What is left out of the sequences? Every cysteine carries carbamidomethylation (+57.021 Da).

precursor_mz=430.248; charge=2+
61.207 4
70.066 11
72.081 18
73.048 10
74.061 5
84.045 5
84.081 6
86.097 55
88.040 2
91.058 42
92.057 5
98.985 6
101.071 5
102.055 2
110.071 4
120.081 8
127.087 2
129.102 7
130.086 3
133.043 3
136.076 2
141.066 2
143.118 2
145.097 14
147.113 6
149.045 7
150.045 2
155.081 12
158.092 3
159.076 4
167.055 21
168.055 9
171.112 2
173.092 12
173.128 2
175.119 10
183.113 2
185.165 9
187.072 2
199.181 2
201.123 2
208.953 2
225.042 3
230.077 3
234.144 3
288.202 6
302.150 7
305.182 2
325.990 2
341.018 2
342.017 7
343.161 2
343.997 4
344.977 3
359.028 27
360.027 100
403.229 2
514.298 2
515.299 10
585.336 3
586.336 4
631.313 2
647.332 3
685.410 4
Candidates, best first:
#1 LVDNLASK 0.45
Observed mass: 858.481 Da
Fragment ions: 86.10 immonium L/I, 72.08 immonium V, 185.17 a2, 129.10 y1-H2O, 84.08 immonium K-NH3, 147.11 y1, 130.09 y1-NH3, 647.33 y6, 234.14 y2, 514.30 y5-H2O, 88.04 immonium D, 305.18 y3, 201.12 y4-NH3++

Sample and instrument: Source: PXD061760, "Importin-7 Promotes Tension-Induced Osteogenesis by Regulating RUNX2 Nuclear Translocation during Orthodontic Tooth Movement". The biological material was derived from Rattus norvegicus. Sample conditions: material: bone marrow mesenchymal stem cells (lysate); pull-down: IgG control; extract: immunoprecipitate. The proteins were cleaved with trypsin. The instrument was Q Exactive. Fragment peaks have been charge-reduced to 1+ wherever their charge could be determined.